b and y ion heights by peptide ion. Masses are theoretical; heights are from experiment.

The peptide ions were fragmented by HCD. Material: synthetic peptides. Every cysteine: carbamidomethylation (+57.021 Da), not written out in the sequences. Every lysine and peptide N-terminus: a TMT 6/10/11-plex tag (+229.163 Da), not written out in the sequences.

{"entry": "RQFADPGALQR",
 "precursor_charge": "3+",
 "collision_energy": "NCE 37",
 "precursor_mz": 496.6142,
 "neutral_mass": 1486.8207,
 "peak_list": [[175.119, 280, "y_1"], [193.639, 40, "b_1++"], [257.669, 50, "b_2++"], [303.178, 40, "y_2"], [321.190, 50, "y_6++"], [331.203, 50, "b_3++"], [366.721, 50, "b_4++"], [386.271, 60, "b_1"], [416.262, 40, "y_3"], [424.235, 920, "b_5++"], [472.761, 20, "b_6++"], [487.299, 70, "y_4"], [501.272, 140, "b_7++"], [536.790, 130, "b_8++"], [544.320, 210, "y_5"], [593.333, 30, "b_9++"], [641.373, 1000, "y_6"], [657.362, 20, "b_10++"], [661.398, 30, "b_3"], [732.435, 40, "b_4"], [847.462, 100, "b_5"], [974.505, 20, "y_9"], [1001.537, 20, "b_7"], [1072.574, 30, "b_8"], [1102.564, 10, "y_10"]]}

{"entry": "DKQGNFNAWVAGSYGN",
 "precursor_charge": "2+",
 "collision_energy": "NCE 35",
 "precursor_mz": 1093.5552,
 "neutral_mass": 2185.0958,
 "peak_list": [[133.061, 40, "y_1"], [190.082, 60, "y_2"], [345.197, 80, "b_1"], [353.146, 70, "y_3"], [440.178, 10, "y_4"], [497.199, 20, "y_5"], [568.236, 40, "y_6"], [667.367, 1000, "b_8++"], [760.407, 490, "b_9++"], [809.941, 290, "b_10++"], [830.514, 40, "b_3"], [845.459, 130, "b_11++"], [873.970, 70, "b_12++"], [887.535, 20, "b_4"], [917.486, 30, "b_13++"], [1001.578, 40, "b_5"], [1148.646, 30, "b_6"], [1262.689, 80, "b_7"], [1333.726, 90, "b_8"], [1519.806, 50, "b_9"], [1618.874, 30, "b_10"], [1689.911, 10, "b_11"]]}

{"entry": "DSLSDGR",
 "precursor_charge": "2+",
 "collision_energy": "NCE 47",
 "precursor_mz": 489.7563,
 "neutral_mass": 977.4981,
 "peak_list": [[175.119, 280, "y_1"], [232.140, 1000, "y_2"], [345.197, 190, "b_1"], [432.229, 240, "b_2"], [545.313, 90, "b_3"], [632.345, 40, "b_4"], [634.315, 140, "y_6"], [747.372, 90, "b_5"]]}

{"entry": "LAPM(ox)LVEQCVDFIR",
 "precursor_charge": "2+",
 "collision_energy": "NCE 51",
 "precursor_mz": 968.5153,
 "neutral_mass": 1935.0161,
 "peak_list": [[175.119, 720, "y_1"], [288.203, 100, "y_2"], [343.254, 1000, "b_1"], [414.291, 560, "b_2"], [435.271, 580, "y_3"], [511.344, 70, "b_3"], [550.298, 40, "y_4"], [649.367, 50, "y_5"], [658.380, 70, "b_4"], [771.464, 20, "b_5"], [809.397, 20, "y_6"], [937.456, 30, "y_7"], [1066.499, 10, "y_8"]]}

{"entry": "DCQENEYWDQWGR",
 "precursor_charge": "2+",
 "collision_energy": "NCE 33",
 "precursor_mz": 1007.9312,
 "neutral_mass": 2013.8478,
 "peak_list": [[175.119, 185, "y_1"], [232.140, 111, "y_2"], [345.197, 407, "b_1"], [418.220, 111, "y_3"], [505.228, 148, "b_2"], [546.278, 1000, "y_4"], [633.286, 148, "b_3"], [661.305, 111, "y_5"], [762.329, 185, "b_4"], [847.385, 74, "y_6"], [876.372, 111, "b_5"], [1005.414, 296, "b_6"], [1010.448, 148, "y_7"], [1139.490, 37, "y_8"], [1168.478, 185, "b_7"], [1253.533, 74, "y_9"], [1354.557, 37, "b_8"], [1382.576, 37, "y_10"], [1469.584, 185, "b_9"], [1597.643, 37, "b_10"], [1670.665, 37, "y_12"]]}